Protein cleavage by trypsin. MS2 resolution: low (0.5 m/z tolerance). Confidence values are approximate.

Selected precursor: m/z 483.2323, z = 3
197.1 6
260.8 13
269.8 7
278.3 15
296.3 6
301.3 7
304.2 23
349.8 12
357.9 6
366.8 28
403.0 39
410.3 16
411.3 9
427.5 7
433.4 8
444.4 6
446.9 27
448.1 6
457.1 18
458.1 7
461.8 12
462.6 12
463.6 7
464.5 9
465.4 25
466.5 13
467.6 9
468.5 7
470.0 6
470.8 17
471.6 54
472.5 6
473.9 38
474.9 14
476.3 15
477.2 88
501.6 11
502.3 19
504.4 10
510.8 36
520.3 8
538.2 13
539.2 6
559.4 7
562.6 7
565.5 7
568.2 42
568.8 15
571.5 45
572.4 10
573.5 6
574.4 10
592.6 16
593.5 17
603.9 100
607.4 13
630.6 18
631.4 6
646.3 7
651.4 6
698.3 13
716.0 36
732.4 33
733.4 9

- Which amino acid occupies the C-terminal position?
  The residue is lysine (K).

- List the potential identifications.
  #1 QIADQC(cam)PDSASKK - 0.99

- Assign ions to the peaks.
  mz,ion
603.9,y11++
477.2,precursor-H2O+++
568.2,y10++
403.0,y11+++
510.8,y9++
732.4,y7
366.8,y7++
446.9,y8++
410.3,b4-H2O
260.8,y5++
538.2,b5-H2O
349.8,b6-H2O++
733.4,y7 isotope
520.3,y5
433.4,y4
296.3,b3-NH3

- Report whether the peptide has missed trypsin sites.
  Yes, 1; the enzyme did not cut after K12.

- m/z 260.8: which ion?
  m/z 260.8 is y5++: the last 5 residues (SASKK), charge 2+.

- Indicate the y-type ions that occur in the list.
  y4, y5, y7, y8, y9, y10 and y11.

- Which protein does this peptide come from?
  Catenin alpha-2 (CGI_10024442, K1QV87), residues 758 to 770; it is shared, with other genes numbering 6.